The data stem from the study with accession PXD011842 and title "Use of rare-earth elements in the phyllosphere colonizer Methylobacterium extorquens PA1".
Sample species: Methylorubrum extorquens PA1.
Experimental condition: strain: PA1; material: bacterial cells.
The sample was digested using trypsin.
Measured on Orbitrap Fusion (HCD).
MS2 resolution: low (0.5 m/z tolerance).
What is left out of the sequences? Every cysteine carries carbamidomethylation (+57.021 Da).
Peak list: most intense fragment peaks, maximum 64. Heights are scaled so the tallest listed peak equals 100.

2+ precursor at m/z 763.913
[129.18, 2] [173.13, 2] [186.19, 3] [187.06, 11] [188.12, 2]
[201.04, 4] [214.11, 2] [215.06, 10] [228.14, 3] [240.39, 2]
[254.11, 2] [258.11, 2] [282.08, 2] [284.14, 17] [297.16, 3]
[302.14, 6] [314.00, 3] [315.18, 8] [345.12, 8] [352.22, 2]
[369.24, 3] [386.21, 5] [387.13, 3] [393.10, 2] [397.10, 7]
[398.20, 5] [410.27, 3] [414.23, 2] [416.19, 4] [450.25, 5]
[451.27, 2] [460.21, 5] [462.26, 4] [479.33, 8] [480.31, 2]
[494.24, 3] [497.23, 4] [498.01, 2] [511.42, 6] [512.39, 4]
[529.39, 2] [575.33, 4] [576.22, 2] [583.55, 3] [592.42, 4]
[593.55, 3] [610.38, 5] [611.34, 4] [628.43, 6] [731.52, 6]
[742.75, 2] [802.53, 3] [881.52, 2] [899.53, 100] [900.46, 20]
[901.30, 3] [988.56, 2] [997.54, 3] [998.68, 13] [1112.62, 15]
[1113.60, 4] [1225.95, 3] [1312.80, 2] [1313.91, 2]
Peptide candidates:
1. TLSINVPAGVDDGLR | 0.99
Formula: C65H111N19O23; Theoretical neutral mass: 1525.8100 Da; Explained intensity: 67%; Bonds covered: 10 of 14; Protein match: Chaperone protein DnaJ (dnaJ, A9W6R8); Location: 221-235; Order not fixed by the main ion series: T1-L2, G9-V10, G13-R15
Assignments:
y3	345.12
y4	460.21
y5	575.33
y7	731.52
y8	802.53
y9	899.53
y9^2+	450.25
y10	998.68
y11	1112.62
y13	1312.80
b2	215.06
b3	302.14
b5	529.39
b6	628.43
y9-18	881.52
b3-18	284.14
b5-18	511.42
b6-18	610.38
a2	187.06
y5 isotope	576.22
y9 isotope	900.46
y11 isotope	1113.60
y13 isotope	1313.91